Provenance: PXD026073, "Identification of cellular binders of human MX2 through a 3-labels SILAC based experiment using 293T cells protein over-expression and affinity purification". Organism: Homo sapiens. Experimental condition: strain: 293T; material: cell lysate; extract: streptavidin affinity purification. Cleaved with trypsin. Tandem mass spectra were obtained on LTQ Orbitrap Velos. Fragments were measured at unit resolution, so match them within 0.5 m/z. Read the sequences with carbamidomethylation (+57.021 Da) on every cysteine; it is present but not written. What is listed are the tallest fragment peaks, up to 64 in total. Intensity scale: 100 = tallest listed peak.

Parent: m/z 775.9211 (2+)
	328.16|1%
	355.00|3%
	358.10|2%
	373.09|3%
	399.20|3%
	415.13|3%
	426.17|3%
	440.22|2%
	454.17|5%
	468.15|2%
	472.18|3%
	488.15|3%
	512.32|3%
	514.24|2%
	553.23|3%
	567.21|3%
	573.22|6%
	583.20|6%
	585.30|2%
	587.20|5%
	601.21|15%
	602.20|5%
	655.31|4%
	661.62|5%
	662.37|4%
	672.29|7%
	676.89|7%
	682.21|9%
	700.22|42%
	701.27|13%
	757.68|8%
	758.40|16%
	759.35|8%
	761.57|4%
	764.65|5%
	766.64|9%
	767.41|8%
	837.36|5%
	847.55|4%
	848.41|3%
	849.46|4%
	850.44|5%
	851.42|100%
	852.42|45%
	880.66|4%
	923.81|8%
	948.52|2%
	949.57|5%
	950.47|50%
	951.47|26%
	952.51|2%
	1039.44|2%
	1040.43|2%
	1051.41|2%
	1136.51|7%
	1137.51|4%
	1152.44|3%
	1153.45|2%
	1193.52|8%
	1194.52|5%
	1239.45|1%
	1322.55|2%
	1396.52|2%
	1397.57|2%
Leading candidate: LDEGWVPLEIMIK[+8.0142]
Probability correct: 99%
Elemental formula: C66[13C]6H115N13[15N]2O20S
Calculated monoisotopic mass: 1549.8306 Da
Error: -1.9 ppm
Bond coverage: 6 of 12
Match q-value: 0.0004
Protein match: Lupus La protein (SSB, P05455)
Organism: Homo sapiens
Peak labels:
	328.16|1% "?"
	355.00|3% "?"
	358.10|2% "b3"
	373.09|3% "?"
	399.20|3% "y3"
	415.13|3% "b4"
	426.17|3% "y7^2"
	440.22|2% "?"
	454.17|5% "?"
	468.15|2% "?"
	472.18|3% "?"
	488.15|3% "?"
	512.32|3% "y4"
	514.24|2% "?"
	553.23|3% "?"
	567.21|3% "?"
	573.22|6% "a5"
	583.20|6% "b5-H2O"
	585.30|2% "?"
	587.20|5% "?"
	601.21|15% "b5"
	602.20|5% "b5 13C"
	655.31|4% "?"
	661.62|5% "?"
	662.37|4% "?"
	672.29|7% "a6"
	676.89|7% "?"
	682.21|9% "b6-H2O"
	700.22|42% "b6"
	701.27|13% "b6 13C"
	757.68|8% "?"
	758.40|16% "?"
	759.35|8% "?"
	761.57|4% "?"
	764.65|5% "?"
	766.64|9% "p-H2O^2"
	767.41|8% "?"
	837.36|5% "?"
	847.55|4% "?"
	848.41|3% "?"
	849.46|4% "?"
	850.44|5% "?"
	851.42|100% "y7"
	852.42|45% "y7 13C"
	880.66|4% "?"
	923.81|8% "?"
	948.52|2% "?"
	949.57|5% "?"
	950.47|50% "y8"
	951.47|26% "y8 13C"
	952.51|2% "?"
	1039.44|2% "b9"
	1040.43|2% "b9 13C"
	1051.41|2% "?"
	1136.51|7% "y9"
	1137.51|4% "y9 13C"
	1152.44|3% "b10"
	1153.45|2% "b10 13C"
	1193.52|8% "y10"
	1194.52|5% "y10 13C"
	1239.45|1% "?"
	1322.55|2% "?"
	1396.52|2% "?"
	1397.57|2% "?"